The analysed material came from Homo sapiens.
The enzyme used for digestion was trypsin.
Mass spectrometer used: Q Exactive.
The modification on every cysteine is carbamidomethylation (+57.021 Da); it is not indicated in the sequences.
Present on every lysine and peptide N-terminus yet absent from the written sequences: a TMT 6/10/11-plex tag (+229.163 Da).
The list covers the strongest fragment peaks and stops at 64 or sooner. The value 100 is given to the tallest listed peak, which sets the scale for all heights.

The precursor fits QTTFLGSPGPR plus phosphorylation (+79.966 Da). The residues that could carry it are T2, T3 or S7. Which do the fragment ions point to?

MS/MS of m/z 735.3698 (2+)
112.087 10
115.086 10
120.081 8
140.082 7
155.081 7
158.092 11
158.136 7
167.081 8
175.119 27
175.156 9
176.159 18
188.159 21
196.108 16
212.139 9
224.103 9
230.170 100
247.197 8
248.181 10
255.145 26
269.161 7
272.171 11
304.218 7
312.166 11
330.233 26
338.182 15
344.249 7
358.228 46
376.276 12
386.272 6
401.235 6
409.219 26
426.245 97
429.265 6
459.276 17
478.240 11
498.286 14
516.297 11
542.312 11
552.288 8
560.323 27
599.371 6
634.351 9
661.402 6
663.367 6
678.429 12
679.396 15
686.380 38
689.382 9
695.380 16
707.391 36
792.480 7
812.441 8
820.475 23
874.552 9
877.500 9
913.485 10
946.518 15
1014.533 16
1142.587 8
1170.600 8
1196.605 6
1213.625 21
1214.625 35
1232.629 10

It sits on S7: QTTFLGS(+79.97)PGPR. Agreement with b3 at 560.323, b4 at 707.391 and b5 at 820.475 is found for S7 but not for T3. The ion evidence from b3 at 560.323, b4 at 707.391 and b5 at 820.475 matches a modified S7 and not a modification on T2.

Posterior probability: 0.99
What each peak is:
  112.087 immonium R-NH3
  120.081 immonium F
  155.081 int. PG
  158.092 y1-NH3
  175.119 y1
  230.170 cleaved tag
  255.145 y2-NH3
  272.171 y2
  312.166 y3-NH3
  330.233 a1
  358.228 b1
  409.219 y4-NH3
  426.245 y4
  459.276 b2
  542.312 b3-H2O
  552.288 y6-H3PO4
  560.323 b3
  679.396 a4
  686.380 prec-H3PO4++
  689.382 b4-H2O
  707.391 b4
  792.480 a5
  812.441 y8-H3PO4
  820.475 b5
  877.500 b6
  913.485 y9-H3PO4
  946.518 b7-H3PO4
  1014.533 y10-H3PO4